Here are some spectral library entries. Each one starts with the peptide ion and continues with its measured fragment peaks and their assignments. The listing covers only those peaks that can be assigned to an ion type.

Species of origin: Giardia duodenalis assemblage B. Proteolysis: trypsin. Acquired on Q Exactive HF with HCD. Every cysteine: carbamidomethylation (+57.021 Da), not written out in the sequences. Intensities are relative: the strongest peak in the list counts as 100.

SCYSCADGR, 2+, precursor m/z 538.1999
88.040	7	imm. D
112.087	4	imm. R-NH3
133.043	15	imm. C(cam)
136.076	63	imm. Y
158.092	4	y1-NH3
175.120	24	y1
220.075	23	a2
232.140	59	y2
248.070	84	b2
347.168	8	y3
393.121	4	b3-H2O
411.133	9	b3
414.665	3	y7++
418.205	13	y4
561.208	4	y5-NH3
578.235	25	y5
647.263	3	y6-H2O
665.267	86	y6
828.331	100	y7
Confidence: 0.99

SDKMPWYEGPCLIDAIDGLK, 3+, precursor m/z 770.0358
159.092	13	imm. W
175.072	6	a2
203.067	10	b2
230.096	10	internal PC-CO
244.129	18	internal DK
256.144	20	internal PW-CO
258.091	18	internal PC
265.118	7	internal YE-CO
284.138	46	internal PW
286.141	4	internal IDG
293.113	7	internal YE
300.157	6	internal IDA
313.151	10	b3-H2O
315.112	27	internal GPC
317.218	43	y3
331.162	18	b3
371.176	9	internal PCL
415.179	4	internal MPW
428.197	11	internal GPCL
432.246	32	y4
444.194	27	b4-H2O
447.202	18	internal PWY
462.202	54	b4
539.228	5	b9-NH3++
545.330	14	y5
559.255	5	b5
576.243	18	internal PWYE
599.289	4	internal PCLID
607.828	23	y11++
616.366	43	y6
633.271	7	internal PWYEG
636.335	5	y12++
670.323	8	internal PCLIDA
727.330	7	b6-H2O
731.395	100	y7
745.332	19	b6
844.479	88	y8
890.376	6	b7-H2O
957.562	47	y9
1037.435	14	b8
1094.453	13	b9
1117.595	25	y10
1214.649	23	y11
1271.665	28	y12
1400.716	13	y13
1563.764	6	y14
Confidence: 0.99

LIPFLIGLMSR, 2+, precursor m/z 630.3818
104.053	8	imm. M
120.081	66	imm. F
175.119	32	y1
183.149	27	internal IP-CO
199.180	71	a2
211.145	17	internal IP
227.175	20	b2
245.128	100	y2-NH3
261.158	10	internal FL
262.149	8	y2
358.211	55	internal IPF
393.194	12	y3
443.302	9	a4
471.295	12	b4
517.295	36	y9++
563.297	87	y5
676.381	78	y6
789.468	96	y7
936.539	43	y8
1033.585	76	y9
Confidence: 0.99